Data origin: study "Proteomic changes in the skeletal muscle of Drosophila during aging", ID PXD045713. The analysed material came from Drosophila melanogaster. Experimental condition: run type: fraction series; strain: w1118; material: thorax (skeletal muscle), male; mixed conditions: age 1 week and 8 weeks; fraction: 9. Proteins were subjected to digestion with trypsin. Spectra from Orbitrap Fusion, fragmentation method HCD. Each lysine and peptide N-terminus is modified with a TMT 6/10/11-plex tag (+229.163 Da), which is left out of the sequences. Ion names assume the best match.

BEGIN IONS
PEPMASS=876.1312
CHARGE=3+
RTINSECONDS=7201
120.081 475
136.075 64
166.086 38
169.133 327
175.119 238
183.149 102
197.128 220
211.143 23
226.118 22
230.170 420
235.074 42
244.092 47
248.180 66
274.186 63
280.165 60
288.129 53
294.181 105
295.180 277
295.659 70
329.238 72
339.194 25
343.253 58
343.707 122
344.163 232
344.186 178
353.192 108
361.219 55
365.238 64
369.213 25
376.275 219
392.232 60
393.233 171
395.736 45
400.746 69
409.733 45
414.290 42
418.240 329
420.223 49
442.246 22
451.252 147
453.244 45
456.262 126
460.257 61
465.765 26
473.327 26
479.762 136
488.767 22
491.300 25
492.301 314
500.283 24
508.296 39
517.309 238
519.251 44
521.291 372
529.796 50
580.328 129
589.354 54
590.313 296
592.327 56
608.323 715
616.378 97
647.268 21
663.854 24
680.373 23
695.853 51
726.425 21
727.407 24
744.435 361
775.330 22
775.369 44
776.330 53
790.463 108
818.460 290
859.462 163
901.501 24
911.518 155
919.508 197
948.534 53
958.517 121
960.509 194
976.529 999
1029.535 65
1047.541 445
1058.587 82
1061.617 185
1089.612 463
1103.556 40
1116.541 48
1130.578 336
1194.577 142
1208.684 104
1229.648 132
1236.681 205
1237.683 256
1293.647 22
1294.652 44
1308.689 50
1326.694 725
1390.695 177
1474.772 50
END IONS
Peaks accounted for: 175.119: y1+ +R; 274.186: y2+ +V; 361.219: y3+ +S; 418.240: y4+ +G; 517.309: y5+ +V; 616.378: y6+ +V; 744.435: y7+ +Q; 859.462: y8+ +D; 960.509: y9+ +T; 1047.541: y10+ +S; 1194.577: y11+ +M(ox); 1293.647: y12+ +V; 1390.695: y13+ +P; 695.853: y13++; 393.233: b1+ +Y; 521.291: b2+ +Q; 608.323: b3+ +S; 818.460: b5+ +PI; 919.508: b6+ +T; 976.529: b7+ +G; 1089.612: b8+ +L; 1236.681: b9+ +F; 500.283: y5-NH3+; 726.425: y7-H2O+; 727.407: y7-NH3+; 1029.535: y10-H2O+; 1130.578: y11-CH4SO+; 1229.648: y12-CH4SO+; 1326.694: y13-CH4SO+; 663.854: y13-CH4SO++; 590.313: b3-H2O+; 901.501: b6-H2O+; 958.517: b7-H2O+; 365.238: a1+; 580.328: a3+; 790.463: a5+; 948.534: a7+; 1061.617: a8+; 1208.684: a9+; 169.133: internal PV-CO; 183.149: internal PI-CO; 197.128: internal PV; 211.143: internal PI; 235.074: internal M(ox)S; 244.092: internal DQ; 344.163: internal PVM(ox); 369.213: internal PITG; 647.268: internal PVM(ox)STD; 120.081: immonium F; 136.075: immonium Y; 230.170: cleaved tag; 1237.683: b9+ 13C
Peptide call: YQSPITGLFPVM(ox)STDQVVGSVR
Match probability: 0.99
Other possibilities: none
Modifications: oxidation on M12
Theoretical neutral mass: 2625.3675 Da
Error: +1.6 ppm
Neutral mass: 2625.372 Da
Residues whose order the peaks leave open: P4-I5